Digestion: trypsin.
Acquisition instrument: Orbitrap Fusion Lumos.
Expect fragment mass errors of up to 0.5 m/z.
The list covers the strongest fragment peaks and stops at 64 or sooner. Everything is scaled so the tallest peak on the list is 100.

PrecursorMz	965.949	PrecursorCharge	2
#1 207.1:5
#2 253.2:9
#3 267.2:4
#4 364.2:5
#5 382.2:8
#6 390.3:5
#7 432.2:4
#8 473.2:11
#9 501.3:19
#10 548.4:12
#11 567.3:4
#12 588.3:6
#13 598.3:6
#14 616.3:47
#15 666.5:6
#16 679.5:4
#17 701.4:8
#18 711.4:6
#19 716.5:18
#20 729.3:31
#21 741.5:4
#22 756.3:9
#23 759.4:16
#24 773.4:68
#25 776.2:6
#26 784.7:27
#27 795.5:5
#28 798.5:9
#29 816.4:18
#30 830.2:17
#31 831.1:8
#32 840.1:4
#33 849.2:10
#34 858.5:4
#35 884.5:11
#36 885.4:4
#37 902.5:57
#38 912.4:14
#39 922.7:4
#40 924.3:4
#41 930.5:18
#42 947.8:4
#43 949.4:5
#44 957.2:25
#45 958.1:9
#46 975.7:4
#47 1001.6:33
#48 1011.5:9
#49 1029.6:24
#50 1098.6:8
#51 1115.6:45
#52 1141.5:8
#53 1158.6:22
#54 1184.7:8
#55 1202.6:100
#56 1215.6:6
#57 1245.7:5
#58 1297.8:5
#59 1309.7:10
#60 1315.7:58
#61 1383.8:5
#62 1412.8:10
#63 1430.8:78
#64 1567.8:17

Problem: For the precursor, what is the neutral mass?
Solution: That works out to 1929.883 Da: (m/z − 1.00728) × 2.

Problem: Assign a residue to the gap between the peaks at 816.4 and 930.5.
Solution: The step is 114.1; asparagine (N) has residue mass 114.0 and matches it.

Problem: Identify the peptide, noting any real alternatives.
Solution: SFEHDLSNVEGPAGTTNR
Match confidence: 99%

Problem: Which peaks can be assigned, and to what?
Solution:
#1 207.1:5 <a2+>
#2 253.2:9 <?>
#3 267.2:4 <?>
#4 364.2:5 <b3+>
#5 382.2:8 <?>
#6 390.3:5 <y3+>
#7 432.2:4 <?>
#8 473.2:11 <a4+ or y4-H2O+>
#9 501.3:19 <b4+>
#10 548.4:12 <y5+>
#11 567.3:4 <?>
#12 588.3:6 <a5+>
#13 598.3:6 <b5-H2O+>
#14 616.3:47 <b5+>
#15 666.5:6 <?>
#16 679.5:4 <?>
#17 701.4:8 <a6+>
#18 711.4:6 <b6-H2O+>
#19 716.5:18 <y7+>
#20 729.3:31 <b6+>
#21 741.5:4 <?>
#22 756.3:9 <?>
#23 759.4:16 <?>
#24 773.4:68 <y8+>
#25 776.2:6 <?>
#26 784.7:27 <y15++>
#27 795.5:5 <?>
#28 798.5:9 <b7-H2O+>
#29 816.4:18 <b7+>
#30 830.2:17 <?>
#31 831.1:8 <?>
#32 840.1:4 <y16-H2O++>
#33 849.2:10 <y16++>
#34 858.5:4 <?>
#35 884.5:11 <y9-H2O+>
#36 885.4:4 <?>
#37 902.5:57 <y9+>
#38 912.4:14 <b8-H2O+>
#39 922.7:4 <y17++>
#40 924.3:4 <?>
#41 930.5:18 <b8+>
#42 947.8:4 <?>
#43 949.4:5 <?>
#44 957.2:25 <precursor-H2O++>
#45 958.1:9 <?>
#46 975.7:4 <?>
#47 1001.6:33 <y10+>
#48 1011.5:9 <b9-H2O+>
#49 1029.6:24 <b9+>
#50 1098.6:8 <y11-NH3+>
#51 1115.6:45 <y11+>
#52 1141.5:8 <b10-NH3+>
#53 1158.6:22 <b10+>
#54 1184.7:8 <y12-H2O+>
#55 1202.6:100 <y12+>
#56 1215.6:6 <b11+>
#57 1245.7:5 <?>
#58 1297.8:5 <y13-H2O+>
#59 1309.7:10 <?>
#60 1315.7:58 <y13+>
#61 1383.8:5 <b13+>
#62 1412.8:10 <y14-H2O+>
#63 1430.8:78 <y14+>
#64 1567.8:17 <y15+>

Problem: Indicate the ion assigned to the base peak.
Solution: The peak at m/z 1202.6 is the ion y12+, which here means the last 12 residues (SNVEGPAGTTNR), charge 1+.

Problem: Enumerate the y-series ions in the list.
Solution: y3, y5, y7, y8, y9, y10, y11, y12, y13, y14, y15, y16 and y17.

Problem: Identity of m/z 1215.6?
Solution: You are looking at b11+ at m/z 1215.6, which corresponds to the first 11 residues (SFEHDLSNVEG), charge 1+.